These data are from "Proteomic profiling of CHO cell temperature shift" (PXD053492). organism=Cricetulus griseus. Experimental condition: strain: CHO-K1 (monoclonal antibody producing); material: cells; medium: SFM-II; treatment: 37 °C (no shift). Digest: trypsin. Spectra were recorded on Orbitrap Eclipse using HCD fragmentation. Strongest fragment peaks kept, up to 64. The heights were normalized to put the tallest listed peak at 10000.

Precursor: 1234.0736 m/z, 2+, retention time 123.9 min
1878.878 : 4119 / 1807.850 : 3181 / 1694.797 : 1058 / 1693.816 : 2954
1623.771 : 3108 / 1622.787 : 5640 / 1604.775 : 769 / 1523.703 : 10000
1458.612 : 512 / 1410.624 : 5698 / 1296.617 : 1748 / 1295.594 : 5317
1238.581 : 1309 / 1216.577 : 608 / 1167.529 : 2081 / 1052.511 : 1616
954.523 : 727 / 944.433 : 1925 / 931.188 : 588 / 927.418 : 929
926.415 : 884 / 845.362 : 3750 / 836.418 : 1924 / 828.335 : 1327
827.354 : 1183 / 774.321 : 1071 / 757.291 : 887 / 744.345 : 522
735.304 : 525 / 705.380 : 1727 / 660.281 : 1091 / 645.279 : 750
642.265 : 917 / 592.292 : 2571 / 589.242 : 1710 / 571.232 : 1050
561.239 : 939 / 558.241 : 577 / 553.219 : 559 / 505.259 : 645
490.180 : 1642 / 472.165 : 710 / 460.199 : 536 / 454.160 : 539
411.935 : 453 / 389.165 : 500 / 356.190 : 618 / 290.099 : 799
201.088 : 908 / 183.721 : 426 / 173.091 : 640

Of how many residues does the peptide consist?
Peptide length = 25 residues.

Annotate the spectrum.
| m/z | ion |
|---|---|
| 505.259 | y5 |
| 592.292 | y6 +S |
| 705.380 | y7 +L |
| 836.418 | y8 +M |
| 1052.511 | y10 +CI |
| 1167.529 | y11 +D |
| 1238.581 | y12 +A |
| 1295.594 | y13 +G |
| 1410.624 | y14 +D |
| 1523.703 | y15 +L |
| 1622.787 | y16 +V |
| 1693.816 | y17 +A |
| 1807.850 | y18 +N |
| 1878.878 | y19 +A |
| 201.088 | b2 +AE |
| 490.180 | b5 +SSD |
| 589.242 | b6 +V |
| 660.281 | b7 +A |
| 774.321 | b8 +N |
| 845.362 | b9 +A |
| 944.433 | b10 +V |
| 1604.775 | y16-18 |
| 472.165 | b5-18 |
| 571.232 | b6-18 |
| 642.265 | b7-18 |
| 757.291 | b8-17 |
| 827.354 | b9-18 |
| 828.335 | b9-17 |
| 926.415 | b10-18 |
| 927.418 | b10-17 |
| 173.091 | a2 |
| 290.099 | internal SSD |
| 356.190 | internal VANA |
| 389.165 | internal SSDV |

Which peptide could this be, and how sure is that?
AESSDVANAVLDGADCIMLSGETAK (99%)